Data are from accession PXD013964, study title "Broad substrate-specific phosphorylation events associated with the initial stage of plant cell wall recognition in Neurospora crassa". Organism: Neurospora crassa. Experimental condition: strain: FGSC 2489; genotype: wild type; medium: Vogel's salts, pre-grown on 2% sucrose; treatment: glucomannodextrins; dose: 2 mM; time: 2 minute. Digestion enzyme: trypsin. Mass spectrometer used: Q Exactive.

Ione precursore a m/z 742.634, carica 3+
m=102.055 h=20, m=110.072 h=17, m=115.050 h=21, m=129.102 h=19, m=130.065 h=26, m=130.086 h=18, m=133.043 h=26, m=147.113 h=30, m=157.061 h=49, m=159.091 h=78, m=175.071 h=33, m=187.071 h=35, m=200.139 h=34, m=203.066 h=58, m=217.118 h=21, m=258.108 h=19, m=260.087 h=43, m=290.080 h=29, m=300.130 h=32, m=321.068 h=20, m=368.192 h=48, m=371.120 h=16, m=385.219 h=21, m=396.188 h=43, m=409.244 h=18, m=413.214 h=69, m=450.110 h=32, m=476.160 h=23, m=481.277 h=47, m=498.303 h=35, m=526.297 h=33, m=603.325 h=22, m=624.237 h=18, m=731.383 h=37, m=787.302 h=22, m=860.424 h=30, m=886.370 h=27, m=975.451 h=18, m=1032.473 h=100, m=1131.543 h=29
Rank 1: SDGEAC(cam)C(cam)EWVGDEGAGHYVK 99%
Theoretical neutral mass: 2224.8790 Da | Protein: 6-phosphogluconate dehydrogenase, decarboxylating (ppm-2, Q7SFZ4) | Stretches of unproven order: S1-D2, E4-W9, G14-A15, G16-H17, Y18-V19
Peak identities:
m=102.055 h=20 (imm. E), m=110.072 h=17 (imm. H), m=115.050 h=21 (unknown), m=129.102 h=19 (y1-H2O), m=130.065 h=26 (unknown), m=130.086 h=18 (y1-NH3), m=133.043 h=26 (imm. C(cam)), m=147.113 h=30 (y1), m=157.061 h=49 (unknown), m=159.091 h=78 (imm. W), m=175.071 h=33 (a2), m=187.071 h=35 (internal GE), m=200.139 h=34 (unknown), m=203.066 h=58 (b2), m=217.118 h=21 (unknown), m=258.108 h=19 (internal GEA), m=260.087 h=43 (b3), m=290.080 h=29 (internal C(cam)E), m=300.130 h=32 (unknown), m=321.068 h=20 (internal C(cam)C(cam)), m=368.192 h=48 (unknown), m=371.120 h=16 (b4-H2O), m=385.219 h=21 (unknown), m=396.188 h=43 (unknown), m=409.244 h=18 (y3), m=413.214 h=69 (unknown), m=450.110 h=32 (internal C(cam)C(cam)E), m=476.160 h=23 (internal C(cam)EW), m=481.277 h=47 (unknown), m=498.303 h=35 (unknown), m=526.297 h=33 (unknown), m=603.325 h=22 (y5), m=624.237 h=18 (unknown), m=731.383 h=37 (y7), m=787.302 h=22 (unknown), m=860.424 h=30 (y8), m=886.370 h=27 (unknown), m=975.451 h=18 (y9), m=1032.473 h=100 (y10), m=1131.543 h=29 (y11)